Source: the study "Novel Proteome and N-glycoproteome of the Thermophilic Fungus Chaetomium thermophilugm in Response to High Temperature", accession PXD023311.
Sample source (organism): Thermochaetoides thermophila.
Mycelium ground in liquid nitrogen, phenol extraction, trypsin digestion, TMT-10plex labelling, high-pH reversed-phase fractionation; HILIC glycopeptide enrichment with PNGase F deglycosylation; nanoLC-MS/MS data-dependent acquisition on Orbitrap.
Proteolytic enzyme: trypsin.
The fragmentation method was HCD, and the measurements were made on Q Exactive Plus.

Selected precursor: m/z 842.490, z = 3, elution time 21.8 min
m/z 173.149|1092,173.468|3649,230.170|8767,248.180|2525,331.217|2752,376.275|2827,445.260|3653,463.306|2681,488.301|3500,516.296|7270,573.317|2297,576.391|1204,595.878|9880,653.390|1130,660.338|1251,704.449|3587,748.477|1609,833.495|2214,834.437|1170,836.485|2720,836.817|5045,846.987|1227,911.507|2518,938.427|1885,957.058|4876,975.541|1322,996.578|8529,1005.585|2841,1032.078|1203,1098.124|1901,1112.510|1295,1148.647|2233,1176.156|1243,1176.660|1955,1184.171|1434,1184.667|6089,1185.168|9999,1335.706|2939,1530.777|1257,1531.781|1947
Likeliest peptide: (tmt)-TNAPE(-h2o)IQAAIDK(tmt)EGAISK(tmt)
Estimated confidence: fair, 75%
Other possibilities: n/a
Measured neutral mass: 2524.448 Da
Assignments:
m/z 173.149|1092 ?,173.468|3649 ?,230.170|8767 intact tag,248.180|2525 ?,331.217|2752 b1,376.275|2827 y1,445.260|3653 b2,463.306|2681 y2,488.301|3500 a3,516.296|7270 b3,573.317|2297 ?,576.391|1204 y3,595.878|9880 y7²⁺,653.390|1130 y8²⁺,660.338|1251 ?,704.449|3587 y5,748.477|1609 ?,833.495|2214 y6,834.437|1170 ?,836.485|2720 precursor-H2O³⁺,836.817|5045 precursor-NH3³⁺,846.987|1227 b12²⁺,911.507|2518 b13²⁺,938.427|1885 ?,957.058|4876 y14²⁺,975.541|1322 b15²⁺,996.578|8529 y15-H2O²⁺,1005.585|2841 y15²⁺,1032.078|1203 b16²⁺,1098.124|1901 y17²⁺,1112.510|1295 ?,1148.647|2233 ?,1176.156|1243 ?,1176.660|1955 ?,1184.171|1434 ?,1184.667|6089 ?,1185.168|9999 ?,1335.706|2939 b11,1530.777|1257 ?,1531.781|1947 ?